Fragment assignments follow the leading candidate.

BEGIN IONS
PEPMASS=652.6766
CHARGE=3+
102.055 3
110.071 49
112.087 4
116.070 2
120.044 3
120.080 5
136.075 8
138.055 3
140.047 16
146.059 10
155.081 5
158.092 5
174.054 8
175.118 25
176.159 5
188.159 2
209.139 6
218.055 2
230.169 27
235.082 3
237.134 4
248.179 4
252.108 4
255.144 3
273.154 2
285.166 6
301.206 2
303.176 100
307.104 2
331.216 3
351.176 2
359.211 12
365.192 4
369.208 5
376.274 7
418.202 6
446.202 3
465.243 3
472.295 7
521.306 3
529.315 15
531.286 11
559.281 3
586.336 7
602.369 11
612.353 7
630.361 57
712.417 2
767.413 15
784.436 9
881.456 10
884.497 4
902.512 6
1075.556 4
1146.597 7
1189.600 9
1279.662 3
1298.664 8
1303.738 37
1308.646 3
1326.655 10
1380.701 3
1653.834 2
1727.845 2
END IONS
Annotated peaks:
ion	m/z
y(1) +R	175.118
y(2) +Q	303.176
y(3) +D	418.202
y(4) +I	531.286
y(6) +HV	767.413
y(7) +N	881.456
b(1) +(+229.16)-E	359.211
b(2) +L	472.295
b(3) +G	529.315
b(4) +T	630.361
b(6) +PG	784.436
b(8) +TW(+3.99)	1075.556
b(9) +N	1189.600
b(10) +H	1326.655
b(13) +VID	1653.834
y(1)-17	158.092
y(2)-18	285.166
b(4)-18	612.353
b(10)-18	1308.646
a(1)	331.216
a(4)	602.369
a(10)	1298.664
PG internal	155.081
HV-28 internal	209.139
HV internal	237.134
NH internal	252.108
NHV internal	351.176
PGTW(+3.99) internal	446.202
HVID internal	465.243
imm E	102.055
imm H	110.071
imm R-17	112.087
cleaved tag	230.169
Top candidate: (+229.16)-ELGTPGTW(+3.99)NHVIDQR, 0.90
PTMs: a TMT 6/10/11-plex tag on the N-terminus and oxidation to kynurenine on W8
Elemental formula: C82[13C]4H135N24[15N]O27
Mass error: +0.8 ppm
Share of listed intensity explained: 72%
Protein match: Aspartate aminotransferase (NEMVEDRAFT_v1g246662, A7SPW2)
Protein positions: 342-356
Taxon: Nematostella vectensis
Measured neutral mass: 1955.008 Da

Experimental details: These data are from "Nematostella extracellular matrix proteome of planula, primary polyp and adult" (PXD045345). The sample was sourced from Nematostella vectensis. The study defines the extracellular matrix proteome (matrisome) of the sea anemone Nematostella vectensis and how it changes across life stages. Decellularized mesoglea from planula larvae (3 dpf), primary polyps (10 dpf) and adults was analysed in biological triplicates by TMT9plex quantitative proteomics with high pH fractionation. The sample: material: decellularized mesoglea (extracellular matrix). The proteins had been digested by trypsin. Run on Q Exactive.